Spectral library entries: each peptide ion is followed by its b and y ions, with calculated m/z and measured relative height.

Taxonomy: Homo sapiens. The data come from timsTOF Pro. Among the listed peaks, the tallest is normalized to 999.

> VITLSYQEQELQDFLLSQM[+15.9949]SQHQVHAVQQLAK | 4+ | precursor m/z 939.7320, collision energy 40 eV
314.207 Th, 999 [b3]
934.488 Th, 740 [b8]
331.234 Th, 637 [y3]
587.351 Th, 629 [y5]
993.584 Th, 603 [y9]
459.293 Th, 551 [y4]
213.160 Th, 542 [b2]
514.324 Th, 482 [b5]
1347.687 Th, 482 [y23²⁺]
629.854 Th, 456 [y11²⁺]
918.463 Th, 448 [y16²⁺]
1283.166 Th, 448 [y22²⁺]
427.292 Th, 431 [b4]
677.387 Th, 431 [b6]
757.457 Th, 431 [y7]
1226.624 Th, 422 [y21²⁺]
1500.232 Th, 405 [b25²⁺]
737.400 Th, 396 [y13²⁺]
1191.589 Th, 379 [b10]
975.005 Th, 336 [y17²⁺]
686.420 Th, 301 [y6]
1031.547 Th, 293 [y18²⁺]
1162.594 Th, 258 [y20²⁺]
874.947 Th, 250 [y15²⁺]
810.917 Th, 198 [y14²⁺]
894.516 Th, 190 [y8]
1062.547 Th, 103 [b9]
1258.702 Th, 103 [y11]
561.325 Th, 86 [y10²⁺]
1121.643 Th, 86 [y10]

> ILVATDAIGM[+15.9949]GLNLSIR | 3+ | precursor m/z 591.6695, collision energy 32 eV
772.468 Th, 999 [y7]
602.362 Th, 991 [y5]
684.393 Th, 741 [b7]
976.524 Th, 734 [y9]
488.319 Th, 648 [y4]
326.244 Th, 539 [b3]
460.255 Th, 531 [y8²⁺]
375.235 Th, 468 [y3]
227.175 Th, 460 [b2]
797.477 Th, 429 [b8]
715.446 Th, 265 [y6]
613.356 Th, 242 [b6]
854.498 Th, 242 [b9]
397.281 Th, 195 [b4]
1089.609 Th, 195 [y10]
498.329 Th, 156 [b5]
919.503 Th, 156 [y8]
1058.555 Th, 101 [b11]

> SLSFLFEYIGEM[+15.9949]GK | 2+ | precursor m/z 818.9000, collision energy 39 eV
813.381 Th, 999 [y7]
537.234 Th, 805 [y5]
351.170 Th, 500 [y3]
1089.492 Th, 402 [y9]
201.123 Th, 305 [b2]
650.318 Th, 264 [y6]
435.224 Th, 259 [b4]
1100.566 Th, 259 [b9]
288.155 Th, 245 [b3]
548.308 Th, 217 [b5]
942.424 Th, 213 [y8]
480.212 Th, 208 [y4]
1202.576 Th, 204 [y10]
987.482 Th, 166 [b8]
1436.677 Th, 111 [y12]
824.419 Th, 97 [b7]
695.376 Th, 51 [b6]
1349.645 Th, 46 [y11]

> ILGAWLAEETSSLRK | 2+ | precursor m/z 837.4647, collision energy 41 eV
541.313 Th, 999 [b5]
820.452 Th, 917 [y7]
1020.532 Th, 643 [y9]
503.330 Th, 575 [y4]
949.495 Th, 465 [y8]
691.410 Th, 445 [y6]
355.234 Th, 424 [b4]
654.397 Th, 335 [b6]
416.298 Th, 329 [y3]
303.214 Th, 246 [y2]
284.197 Th, 240 [b3]
227.175 Th, 226 [b2]
725.434 Th, 192 [b7]
1258.631 Th, 185 [b12]
590.362 Th, 178 [y5]
1447.754 Th, 171 [y13]
1319.695 Th, 164 [y11]
1133.616 Th, 89 [y10]
854.477 Th, 75 [b8]

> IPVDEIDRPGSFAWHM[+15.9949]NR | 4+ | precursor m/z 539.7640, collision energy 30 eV
436.197 Th, 999 [y3]
380.171 Th, 885 [y5²⁺]
289.162 Th, 856 [y2]
287.132 Th, 837 [y4²⁺]
211.144 Th, 828 [b2]
310.213 Th, 828 [b3]
573.256 Th, 723 [y4]
973.452 Th, 685 [y16²⁺]
745.341 Th, 676 [y12²⁺]
425.239 Th, 628 [b4]
663.838 Th, 609 [b12²⁺]
609.777 Th, 571 [y10²⁺]
759.336 Th, 561 [y5]
687.828 Th, 542 [y11²⁺]
699.357 Th, 514 [b13²⁺]
830.373 Th, 447 [y6]
866.405 Th, 447 [y14²⁺]
923.918 Th, 447 [y15²⁺]
801.883 Th, 428 [y13²⁺]
554.282 Th, 419 [b5]
561.251 Th, 409 [y9²⁺]
1064.473 Th, 304 [y8]
489.224 Th, 228 [y7²⁺]
590.304 Th, 219 [b11²⁺]

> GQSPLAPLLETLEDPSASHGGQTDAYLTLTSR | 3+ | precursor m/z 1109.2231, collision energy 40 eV
554.293 Th, 999 [b6]
273.119 Th, 519 [b3]
1478.749 Th, 391 [y28²⁺]
839.413 Th, 359 [y16²⁺]
1006.557 Th, 352 [b10]
877.514 Th, 346 [b9]
1386.688 Th, 340 [y26²⁺]
764.430 Th, 333 [b8]
1107.604 Th, 333 [b11]
931.456 Th, 327 [y18²⁺]
1225.078 Th, 307 [y23²⁺]
988.969 Th, 301 [y19²⁺]
1053.490 Th, 301 [y20²⁺]
1422.207 Th, 301 [y27²⁺]
1160.556 Th, 295 [y22²⁺]
577.330 Th, 288 [y5]
924.515 Th, 288 [y8]
1110.032 Th, 275 [y21²⁺]
1570.791 Th, 256 [y30²⁺]
483.256 Th, 250 [b5]
1281.620 Th, 230 [y24²⁺]
690.414 Th, 218 [y6]
1527.275 Th, 154 [y29²⁺]
370.172 Th, 83 [b4]
1039.542 Th, 83 [y9]
1325.670 Th, 64 [y12]

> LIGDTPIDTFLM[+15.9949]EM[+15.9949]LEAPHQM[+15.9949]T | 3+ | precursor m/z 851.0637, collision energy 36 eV
629.271 Th, 999 [y5]
683.278 Th, 679 [y11²⁺]
700.308 Th, 603 [y6]
500.271 Th, 537 [b5]
829.351 Th, 514 [y7]
1163.008 Th, 452 [y20²⁺]
284.197 Th, 415 [b3]
942.435 Th, 325 [y8]
1026.460 Th, 325 [y17²⁺]
532.218 Th, 278 [y4]
921.391 Th, 273 [y15²⁺]
609.760 Th, 269 [y10²⁺]
395.159 Th, 264 [y3]
813.354 Th, 259 [y13²⁺]
399.224 Th, 245 [b4]
710.408 Th, 245 [b7]
1186.635 Th, 240 [b11]
977.933 Th, 236 [y16²⁺]
1089.470 Th, 236 [y9]
863.878 Th, 231 [y14²⁺]
1218.513 Th, 217 [y10]
227.175 Th, 212 [b2]
739.820 Th, 212 [y12²⁺]
825.435 Th, 203 [b8]
545.239 Th, 193 [y9²⁺]
597.324 Th, 189 [b6]
1073.551 Th, 160 [b10]
1219.550 Th, 155 [y21²⁺]
1076.984 Th, 113 [y18²⁺]
1365.548 Th, 108 [y11]
926.483 Th, 61 [b9]
1333.671 Th, 61 [b12]

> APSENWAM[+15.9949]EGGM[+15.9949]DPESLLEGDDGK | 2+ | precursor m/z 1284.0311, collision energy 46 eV
733.336 Th, 999 [y7]
491.210 Th, 932 [y5]
620.252 Th, 887 [y6]
846.420 Th, 775 [y8]
434.188 Th, 752 [y4]
685.294 Th, 707 [b6]
319.161 Th, 595 [y3]
933.452 Th, 595 [y9]
756.331 Th, 573 [b7]
1408.514 Th, 539 [b13]
1159.548 Th, 505 [y11]
1032.409 Th, 438 [b9]
1146.452 Th, 326 [b11]
499.215 Th, 270 [b5]
1478.632 Th, 112 [y14]

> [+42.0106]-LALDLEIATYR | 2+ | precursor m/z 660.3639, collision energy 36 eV
752.394 Th, 999 [y6]
1145.609 Th, 830 [b10]
227.139 Th, 788 [b2]
865.478 Th, 711 [y7]
623.351 Th, 591 [y5]
455.250 Th, 485 [b4]
980.505 Th, 485 [y8]
510.267 Th, 471 [y4]
1093.589 Th, 443 [y9]
697.377 Th, 429 [b6]
439.230 Th, 408 [y3]
338.182 Th, 331 [y2]
340.223 Th, 331 [b3]
568.334 Th, 260 [b5]
810.461 Th, 239 [b7]
1164.626 Th, 84 [y10]
881.498 Th, 70 [b8]